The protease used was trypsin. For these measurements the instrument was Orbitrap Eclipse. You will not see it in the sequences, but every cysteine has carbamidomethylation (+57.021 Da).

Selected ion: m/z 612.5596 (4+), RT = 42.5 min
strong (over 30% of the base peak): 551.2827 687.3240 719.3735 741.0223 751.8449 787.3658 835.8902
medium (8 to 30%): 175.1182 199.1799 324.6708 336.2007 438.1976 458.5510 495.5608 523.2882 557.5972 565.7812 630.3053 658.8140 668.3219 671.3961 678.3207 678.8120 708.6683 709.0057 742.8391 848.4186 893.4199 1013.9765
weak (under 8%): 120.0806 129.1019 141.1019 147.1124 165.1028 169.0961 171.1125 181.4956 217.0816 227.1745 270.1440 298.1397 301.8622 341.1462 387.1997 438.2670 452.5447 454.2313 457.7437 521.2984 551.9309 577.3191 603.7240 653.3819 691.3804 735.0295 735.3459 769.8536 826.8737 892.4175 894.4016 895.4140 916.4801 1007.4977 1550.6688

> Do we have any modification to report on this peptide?
No modification to report.

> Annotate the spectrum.
y1 +R = 175.1182, y3 +PD = 387.1997, y5 +KR = 671.3961, y5++ = 336.2007, y7++ +QD = 457.7437, y9++ +SE = 565.7812, y10++ +E = 630.3053, y11++ +G = 658.8140, y12++ +G = 687.3240, y12+++ = 458.5510, y13++ +E = 751.8449, y14++ +A = 787.3658, y15++ +P = 835.8902, y15+++ = 557.5972, y19++ = 1013.9765, y20+++ +P = 708.6683, y21+++ +P = 741.0223, b2 +LL = 227.1745, y5-H2O = 653.3819, y12-H2O++ = 678.3207, y12-NH3++ = 678.8120, y13-H2O++ = 742.8391, a2 = 199.1799, internal PA-CO = 141.1019, internal PA = 169.0961, internal ES = 217.0816, internal PAE = 298.1397, internal PGGE = 341.1462, internal PPGGE = 438.1976, internal PGGEL = 454.2313, internal PPGGEL = 551.2827, y20+++ M+1 = 709.0057

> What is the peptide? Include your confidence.
1. LLPPGGELPAEGGESEQDKRPDR (prob. 99%)

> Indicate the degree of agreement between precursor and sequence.
The m/z should be 612.5595 in theory, so the error is +0.2 ppm.

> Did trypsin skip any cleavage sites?
Yes, 1; the enzyme did not cut after K19.